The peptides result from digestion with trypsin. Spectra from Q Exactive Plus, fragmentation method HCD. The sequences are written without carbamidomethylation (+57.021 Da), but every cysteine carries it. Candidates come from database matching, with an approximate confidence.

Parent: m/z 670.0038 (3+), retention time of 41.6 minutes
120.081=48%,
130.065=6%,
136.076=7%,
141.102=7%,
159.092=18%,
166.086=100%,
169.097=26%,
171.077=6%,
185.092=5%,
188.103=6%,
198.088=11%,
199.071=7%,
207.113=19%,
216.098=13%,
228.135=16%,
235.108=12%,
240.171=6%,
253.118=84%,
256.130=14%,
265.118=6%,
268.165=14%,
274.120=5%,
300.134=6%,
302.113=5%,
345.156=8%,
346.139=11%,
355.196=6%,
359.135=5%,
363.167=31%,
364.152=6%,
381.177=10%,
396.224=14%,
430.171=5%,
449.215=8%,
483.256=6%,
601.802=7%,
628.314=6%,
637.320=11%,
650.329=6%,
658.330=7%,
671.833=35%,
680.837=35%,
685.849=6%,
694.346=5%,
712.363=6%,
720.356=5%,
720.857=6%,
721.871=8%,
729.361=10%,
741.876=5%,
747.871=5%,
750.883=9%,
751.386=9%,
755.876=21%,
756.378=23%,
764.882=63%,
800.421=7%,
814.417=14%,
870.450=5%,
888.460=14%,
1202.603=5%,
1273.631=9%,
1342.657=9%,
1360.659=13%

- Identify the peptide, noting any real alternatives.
  EYRKPVDWGAASPAVQSF
Conf.: confident, 99%
Competing matches: -

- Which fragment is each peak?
  166.086: y1
253.118: y2
764.882: b14²⁺
120.081: immonium F
671.833: b12-H2O²⁺
680.837: b12²⁺
363.167: y3-H2O
169.097: int PA
756.378: b14-H2O²⁺ 13C
755.876: b14-H2O²⁺
159.092: immonium W
228.135: int VQ
256.130: int ASP
268.165: int PAV
888.460: b7
814.417: b15²⁺
396.224: int PAVQ
1360.659: b12
216.098: int QS
235.108: y2-H2O
637.320: b11²⁺
198.088: int QS-H2O
381.177: y3
729.361: b13²⁺
1273.631: b11
1342.657: b12-H2O
449.215: b3
141.102: int PA-CO
136.076: immonium Y
601.802: b10²⁺
364.152: y3-NH3
628.314: b11-H2O²⁺
265.118: a2
188.103: int QS-CO
720.857: b13-NH3²⁺
483.256: int PAVQS
355.196: int SPAV
870.450: b7-H2O
302.113: int DW
185.092: int SP
359.135: int DWG
1202.603: b10
274.120: int DW-CO
720.356: b13-H2O²⁺
430.171: int DWGA